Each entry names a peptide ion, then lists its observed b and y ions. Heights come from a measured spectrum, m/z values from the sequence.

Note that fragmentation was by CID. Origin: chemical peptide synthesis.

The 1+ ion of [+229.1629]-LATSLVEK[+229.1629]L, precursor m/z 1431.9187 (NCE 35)
- 414.291 20 (b2)
- 489.360 110 (y2)
- 515.339 40 (b3)
- 602.371 110 (b4)
- 618.402 120 (y3)
- 715.455 200 (b5)
- 717.471 100 (y4)
- 814.524 290 (b6)
- 830.555 50 (y5)
- 917.587 100 (y6)
- 943.566 330 (b7)
- 1018.635 120 (y7)
- 1089.672 210 (y8)
- 1300.824 1000 (b8)

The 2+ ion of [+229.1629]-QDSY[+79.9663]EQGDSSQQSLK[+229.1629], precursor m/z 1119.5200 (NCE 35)
- 358.229 50 (b1)
- 376.276 160 (y1)
- 473.256 350 (b2)
- 489.360 70 (y2)
- 560.288 50 (b3)
- 576.392 140 (y3)
- 704.450 90 (y4)
- 803.317 40 (b4)
- 832.509 60 (y5)
- 919.541 110 (y6)
- 932.360 170 (b5)
- 1006.573 1000 (y7)
- 1060.419 220 (b6)
- 1178.621 210 (y9)
- 1232.467 810 (b8)
- 1306.680 110 (y10)
- 1319.499 30 (b9)
- 1406.531 10 (b10)
- 1435.723 80 (y11)
- 1534.590 40 (b11)
- 1662.648 90 (b12)
- 1678.752 20 (y12)
- 1749.680 10 (b13)
- 1765.784 230 (y13)
- 1862.764 50 (b14)
- 1880.811 50 (y14)

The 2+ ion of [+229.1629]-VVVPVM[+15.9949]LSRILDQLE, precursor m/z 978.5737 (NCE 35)
- 329.239 160 (b1)
- 428.307 280 (b2)
- 527.375 440 (b3)
- 715.390 40 (y12++)
- 723.497 40 (b5)
- 726.962 40 (b11++)
- 784.476 1000 (b12++)
- 848.505 240 (b13++)
- 870.532 40 (b6)
- 905.047 280 (b14++)
- 1429.772 400 (y12)
- 1528.840 80 (y13)
- 1627.909 80 (y14)

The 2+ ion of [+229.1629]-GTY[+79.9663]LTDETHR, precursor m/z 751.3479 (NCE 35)
- 287.192 20 (b1)
- 312.178 50 (y2)
- 388.239 30 (b2)
- 413.226 250 (y3)
- 542.268 970 (y4)
- 557.732 30 (y8++)
- 608.256 30 (y9++)
- 631.269 70 (b3)
- 657.295 90 (y5)
- 664.292 90 (b9++)
- 744.353 40 (b4)
- 758.343 30 (y6)
- 845.401 30 (b5)
- 871.427 50 (y7)
- 960.428 1000 (b6)
- 1089.470 210 (b7)
- 1114.456 20 (y8)
- 1190.518 30 (b8)
- 1215.504 50 (y9)
- 1327.577 130 (b9)

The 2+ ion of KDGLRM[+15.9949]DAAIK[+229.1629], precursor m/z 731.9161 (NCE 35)
- 285.672 12 (b5++)
- 301.151 25 (b3)
- 359.189 25 (b6++)
- 376.276 1000 (y1)
- 414.235 12 (b4)
- 416.703 222 (b7++)
- 447.252 62 (y6++)
- 487.740 49 (b9++)
- 489.360 370 (y2)
- 525.302 25 (y7++)
- 544.282 37 (b10++)
- 560.397 49 (y3)
- 570.336 25 (b5)
- 581.844 25 (y8++)
- 610.355 49 (y9++)
- 631.434 111 (y4)
- 667.869 432 (y10++)
- 717.371 259 (b6)
- 746.461 12 (y5)
- 903.435 25 (b8)
- 974.472 99 (b9)
- 1087.556 333 (b10)
- 1219.703 62 (y9)
- 1334.730 74 (y10)

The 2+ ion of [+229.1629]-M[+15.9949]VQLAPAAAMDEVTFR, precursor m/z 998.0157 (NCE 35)
- 322.187 10 (y2)
- 377.206 80 (b1)
- 423.235 30 (y3)
- 476.274 60 (b2)
- 522.303 120 (y4)
- 604.333 130 (b3)
- 651.346 600 (y5)
- 696.353 50 (y13++)
- 717.417 240 (b4)
- 760.382 30 (y14++)
- 766.373 40 (y6)
- 788.454 600 (b5)
- 885.507 20 (b6)
- 897.413 50 (y7)
- 956.544 120 (b7)
- 968.451 320 (y8)
- 1027.581 60 (b8)
- 1039.488 80 (y9)
- 1098.618 40 (b9)
- 1110.525 20 (y10)
- 1207.578 1000 (y11)
- 1229.658 30 (b10)
- 1278.615 410 (y12)
- 1344.685 180 (b11)
- 1391.699 180 (y13)
- 1473.728 30 (b12)
- 1519.757 100 (y14)
- 1572.796 20 (b13)
- 1618.826 80 (y15)
- 1820.912 10 (b15)

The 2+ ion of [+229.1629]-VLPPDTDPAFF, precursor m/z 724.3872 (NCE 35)
- 313.155 227 (y2)
- 329.239 136 (b1)
- 442.323 682 (b2)
- 481.245 546 (y4)
- 596.271 91 (y5)
- 636.428 45 (b4)
- 751.455 91 (b5)
- 852.503 182 (b6)
- 967.530 1000 (b7)
- 1006.452 591 (y9)
- 1119.536 91 (y10)
- 1135.620 591 (b9)

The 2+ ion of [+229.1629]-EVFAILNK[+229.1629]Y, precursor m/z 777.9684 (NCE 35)
- 359.213 380 (b1)
- 458.281 360 (b2)
- 475.797 90 (y6++)
- 539.339 170 (y2)
- 549.331 80 (y7++)
- 605.350 380 (b3)
- 653.382 400 (y3)
- 676.387 600 (b4)
- 687.431 1000 (b8++)
- 766.466 410 (y4)
- 789.471 420 (b5)
- 879.550 310 (y5)
- 902.555 270 (b6)
- 950.587 370 (y6)
- 1016.598 130 (b7)
- 1097.656 470 (y7)
- 1196.724 300 (y8)

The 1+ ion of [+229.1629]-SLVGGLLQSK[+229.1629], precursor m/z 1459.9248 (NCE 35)
- 430.286 70 (b2)
- 463.308 180 (y2)
- 529.355 220 (b3)
- 586.376 140 (b4)
- 591.366 280 (y3)
- 643.398 360 (b5)
- 704.450 280 (y4)
- 756.482 680 (b6)
- 817.534 130 (y5)
- 869.566 770 (b7)
- 874.556 250 (y6)
- 931.577 1000 (y7)
- 997.624 950 (b8)
- 1030.646 450 (y8)
- 1084.656 410 (b9)
- 1143.730 470 (y9)